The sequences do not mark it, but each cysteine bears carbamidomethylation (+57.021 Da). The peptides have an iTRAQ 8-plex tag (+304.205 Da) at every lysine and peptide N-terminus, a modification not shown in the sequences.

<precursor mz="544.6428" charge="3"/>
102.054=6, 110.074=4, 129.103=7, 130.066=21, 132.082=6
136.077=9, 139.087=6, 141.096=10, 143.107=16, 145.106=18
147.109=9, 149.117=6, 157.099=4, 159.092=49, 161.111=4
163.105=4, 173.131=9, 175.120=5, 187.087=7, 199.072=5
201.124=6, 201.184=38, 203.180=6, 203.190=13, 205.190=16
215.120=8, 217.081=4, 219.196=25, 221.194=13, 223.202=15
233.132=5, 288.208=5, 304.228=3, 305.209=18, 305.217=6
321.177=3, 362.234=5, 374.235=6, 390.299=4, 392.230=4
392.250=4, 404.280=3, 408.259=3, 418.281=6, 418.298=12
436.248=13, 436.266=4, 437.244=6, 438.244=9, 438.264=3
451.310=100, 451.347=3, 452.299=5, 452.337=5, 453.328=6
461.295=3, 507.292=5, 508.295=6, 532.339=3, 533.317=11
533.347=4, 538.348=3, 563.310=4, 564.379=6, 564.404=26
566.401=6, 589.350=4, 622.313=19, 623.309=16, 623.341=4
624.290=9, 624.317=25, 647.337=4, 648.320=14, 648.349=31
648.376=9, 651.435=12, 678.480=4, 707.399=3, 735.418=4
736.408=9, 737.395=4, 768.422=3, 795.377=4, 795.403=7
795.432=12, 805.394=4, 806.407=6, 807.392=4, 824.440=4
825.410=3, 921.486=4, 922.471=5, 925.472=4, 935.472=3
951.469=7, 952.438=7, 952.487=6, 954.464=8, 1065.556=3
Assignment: LDDFWSLK 0.99
Modifications: only the fixed ones
Chemical formula: C63[13C]14H118N16[15N]2O20
Theoretical neutral mass: 1630.9180 Da
Share of listed intensity explained: 28%
Protein match: CTLH domain-containing protein (MKLN1, A0ABI7WQE3)
Location: 615-622
Organism: Felis catus
Order not shown by the fragments: none
Marked peaks: 451.310 y1; 564.404 y2; 651.435 y3; 418.298 b1; 533.317 b2; 648.349 b3; 795.432 b4; 390.299 a1; 159.092 imm. W

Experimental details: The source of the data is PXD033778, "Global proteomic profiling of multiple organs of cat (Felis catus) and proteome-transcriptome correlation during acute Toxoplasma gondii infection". Organism of origin: Felis catus. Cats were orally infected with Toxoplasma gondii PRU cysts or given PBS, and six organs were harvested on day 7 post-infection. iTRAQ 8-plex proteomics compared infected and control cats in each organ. Sample conditions: time: 7 days post-infection. Protease: trypsin. MS/MS acquired on TripleTOF 5600.